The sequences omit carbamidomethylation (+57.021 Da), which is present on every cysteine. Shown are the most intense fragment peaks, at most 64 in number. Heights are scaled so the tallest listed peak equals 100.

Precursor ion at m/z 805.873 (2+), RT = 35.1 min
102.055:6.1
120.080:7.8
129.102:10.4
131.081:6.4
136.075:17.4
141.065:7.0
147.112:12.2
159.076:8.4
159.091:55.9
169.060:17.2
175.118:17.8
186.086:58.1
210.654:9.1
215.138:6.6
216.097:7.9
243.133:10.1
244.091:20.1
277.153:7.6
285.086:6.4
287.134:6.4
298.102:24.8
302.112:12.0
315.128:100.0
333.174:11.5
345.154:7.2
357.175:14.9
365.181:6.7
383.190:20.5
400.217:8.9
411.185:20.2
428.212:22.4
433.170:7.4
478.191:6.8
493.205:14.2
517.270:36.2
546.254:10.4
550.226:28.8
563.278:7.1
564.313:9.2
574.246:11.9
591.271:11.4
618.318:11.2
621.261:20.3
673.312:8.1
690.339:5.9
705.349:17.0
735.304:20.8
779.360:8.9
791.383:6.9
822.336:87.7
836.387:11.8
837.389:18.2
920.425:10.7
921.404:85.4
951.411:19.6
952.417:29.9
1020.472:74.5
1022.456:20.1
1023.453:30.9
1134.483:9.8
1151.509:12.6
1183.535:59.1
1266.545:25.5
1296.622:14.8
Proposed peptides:
  ANELYVVSNAGCADK (0.99)
Calculated mass: 1609.7406 Da | Share of listed intensity explained: 64% | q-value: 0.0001 | Source protein: Aminomethyltransferase (LOC116301410, A0A6P8IHP3) | Protein positions: 140-154 | Measured neutral mass: 1609.731 Da
Labelled peaks:
147.112 y(1) +K
333.174 y(3) +AD
493.205 y(4) +C
550.226 y(5) +G
621.261 y(6) +A
735.304 y(7) +N
822.336 y(8) +S
921.404 y(9) +V
1020.472 y(10) +V
1183.535 y(11) +Y
1296.622 y(12) +L
186.086 b(2) +AN
315.128 b(3) +E
428.212 b(4) +L
591.271 b(5) +Y
690.339 b(6) +V
129.102 y(1)-H2O
169.060 b(2)-NH3
298.102 b(3)-NH3
411.185 b(4)-NH3
574.246 b(5)-NH3
673.312 b(6)-NH3
287.134 a(3)
400.217 a(4)
563.278 a(5)
215.138 int. EL-CO
216.097 int. NE-CO
243.133 int. EL
244.091 int. NE
277.153 int. LY
357.175 int. NEL
102.055 immonium E
136.075 immonium Y

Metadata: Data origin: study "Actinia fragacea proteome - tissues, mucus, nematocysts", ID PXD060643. Sample species: Actinia fragacea. Recorded for this sample: extract: SDT buffer protein extract, trypsin digest. Enzymatic digestion was performed using trypsin. Spectra were acquired by HCD fragmentation; the instrument was Q Exactive HF.